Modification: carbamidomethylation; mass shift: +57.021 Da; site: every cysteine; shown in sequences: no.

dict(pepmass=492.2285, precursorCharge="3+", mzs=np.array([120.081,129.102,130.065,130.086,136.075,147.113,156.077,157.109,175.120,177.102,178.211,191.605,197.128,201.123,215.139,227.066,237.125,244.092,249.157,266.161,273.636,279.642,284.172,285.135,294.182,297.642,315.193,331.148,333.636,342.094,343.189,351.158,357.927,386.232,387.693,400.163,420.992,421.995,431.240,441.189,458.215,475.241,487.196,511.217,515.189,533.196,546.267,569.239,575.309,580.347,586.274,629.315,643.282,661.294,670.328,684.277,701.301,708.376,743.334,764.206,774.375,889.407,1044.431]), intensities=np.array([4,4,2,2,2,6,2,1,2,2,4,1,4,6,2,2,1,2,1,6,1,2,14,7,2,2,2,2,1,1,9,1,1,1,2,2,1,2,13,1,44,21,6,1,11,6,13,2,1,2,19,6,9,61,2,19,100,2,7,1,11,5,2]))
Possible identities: {"RWDQDIDDFHK": 0.99}
Modifications: none
Molecular formula: C65H91N19O21
Mass error: -0.0 ppm
Bonds covered: 9 of 10
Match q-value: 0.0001
Taxon: Trichoplusia ni
Measured neutral mass: 1473.664 Da
Order not fixed by the main ion series: R1-W2
Identified fragments: [(120.08, "F immonium"), (129.10, "y1-H2O"), (130.09, "y1-NH3"), (147.11, "y1"), (244.09, "int DQ"), (266.16, "y2-H2O"), (273.64, "y4^2+"), (284.17, "y2"), (285.14, "int FH"), (315.19, "a2"), (331.15, "y5^2+"), (343.19, "b2"), (351.16, "b5^2+"), (387.69, "y6^2+"), (400.16, "int DFH"), (431.24, "y3"), (441.19, "b3-NH3"), (458.22, "b3"), (515.19, "int DDFH"), (546.27, "y4"), (586.27, "b4"), (643.28, "y5-H2O"), (661.29, "y5"), (684.28, "b5-NH3"), (701.30, "b5"), (774.38, "y6"), (889.41, "y7"), (1044.43, "b8")]

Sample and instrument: Species listed for the study: Spodoptera frugiperda and Trichoplusia ni. Experimental condition: strain: High Five; material: cells; extract: tryptic peptides, high pH reversed-phase prefractionated; method: MaxQuant Andromeda peak list, HCD FTMS. Protein digestion was performed with trypsin. These are deconvoluted peaks, so an ion of higher charge, the precursor included, can appear at its 1+ m/z.